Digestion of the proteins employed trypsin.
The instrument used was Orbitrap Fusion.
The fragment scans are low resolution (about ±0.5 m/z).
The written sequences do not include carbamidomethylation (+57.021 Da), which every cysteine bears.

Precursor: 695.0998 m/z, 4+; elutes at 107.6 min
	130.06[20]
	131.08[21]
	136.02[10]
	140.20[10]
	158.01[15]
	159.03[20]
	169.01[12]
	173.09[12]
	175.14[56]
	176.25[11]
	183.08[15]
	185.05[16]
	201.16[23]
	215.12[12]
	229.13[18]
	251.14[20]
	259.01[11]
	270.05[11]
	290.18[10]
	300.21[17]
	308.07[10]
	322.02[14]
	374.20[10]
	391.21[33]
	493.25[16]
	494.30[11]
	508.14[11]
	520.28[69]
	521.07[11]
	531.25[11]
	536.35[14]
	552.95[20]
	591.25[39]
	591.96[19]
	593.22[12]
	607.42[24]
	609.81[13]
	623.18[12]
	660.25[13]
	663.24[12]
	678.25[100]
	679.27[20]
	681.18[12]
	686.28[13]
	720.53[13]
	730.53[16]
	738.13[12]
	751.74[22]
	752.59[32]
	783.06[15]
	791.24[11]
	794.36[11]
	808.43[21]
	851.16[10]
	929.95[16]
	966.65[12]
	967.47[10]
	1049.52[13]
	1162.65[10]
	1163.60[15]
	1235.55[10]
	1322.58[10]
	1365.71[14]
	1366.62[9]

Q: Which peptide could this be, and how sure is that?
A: LDAVHALMDNTAIHILEELSAETDR
ID confidence: 99%
Next best: -

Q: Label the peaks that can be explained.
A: 175.14: y1; 201.16: a2; 229.13: b2; 290.18: y2; 300.21: b3; 374.20: y3-NH3; 391.21: y3; 520.28: y4; 536.35: b5; 591.25: y5; 607.42: b6; 678.25: y6; 679.27: y6 iso1; 720.53: b7; 808.43: b15++; 929.95: b17++; 1049.52: y9; 1162.65: y10; 1163.60: b11-H2O; 1235.55: b12-NH3 or b23-H2O++; 1365.71: b13; 1366.62: b13 iso1

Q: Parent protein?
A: Malto-oligosyltrehalose trehalohydrolase (treZ, I7G8P5), residues 243 to 267.

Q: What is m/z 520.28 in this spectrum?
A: mz=520.28; ion=y4; description=the last 4 residues (ETDR), charge 1+

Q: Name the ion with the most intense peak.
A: The ion y6 accounts for m/z 678.25: the last 6 residues (SAETDR), charge 1+.

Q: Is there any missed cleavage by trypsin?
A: There are none.